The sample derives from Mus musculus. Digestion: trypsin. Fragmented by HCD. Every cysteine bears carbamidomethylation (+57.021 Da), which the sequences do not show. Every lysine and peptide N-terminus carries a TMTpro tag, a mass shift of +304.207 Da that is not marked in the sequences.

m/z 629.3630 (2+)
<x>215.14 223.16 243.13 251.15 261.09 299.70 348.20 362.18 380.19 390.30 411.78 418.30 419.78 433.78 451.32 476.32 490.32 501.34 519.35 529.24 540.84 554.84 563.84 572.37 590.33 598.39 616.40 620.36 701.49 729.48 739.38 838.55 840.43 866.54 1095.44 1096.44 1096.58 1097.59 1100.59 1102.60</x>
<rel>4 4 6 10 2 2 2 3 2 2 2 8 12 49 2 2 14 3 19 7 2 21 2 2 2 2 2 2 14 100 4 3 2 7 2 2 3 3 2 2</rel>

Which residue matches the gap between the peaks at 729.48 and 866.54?
For a gap of 137.06, the match is histidine (H), with residue mass 137.06.

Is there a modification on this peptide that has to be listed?
No reportable modification.

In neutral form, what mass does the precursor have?
Multiplying (m/z − 1.00728) by 2 gives a neutral mass of 1256.711 Da.

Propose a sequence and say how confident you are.
#1 LTPLHLEM (confident)

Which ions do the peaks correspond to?
215.14  int. LE-CO
223.16  int. LH-CO
243.13  int. LE
251.15  int. LH
261.09  y2-H2O+
348.20  int. PLH
362.18  int. HLE-H2O
380.19  int. HLE
390.30  a1+
418.30  b1+
433.78  b5++
490.32  b6++
501.34  b2-H2O+
519.35  b2+
529.24  y4+
554.84  b7++
590.33  int. PLHLE
598.39  b3-H2O+
616.40  b3+
620.36  precursor-H2O++
701.49  a4+
729.48  b4+
739.38  y6+
838.55  a5+
840.43  y7+
866.54  b5+

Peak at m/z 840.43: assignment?
Assignment for m/z 840.43: y7+, i.e. the last 7 residues (TPLHLEM), charge 1+.

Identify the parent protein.
Cell cycle and apoptosis regulator protein 2 (Ccar2, Q8VDP4), residues 895 to 902.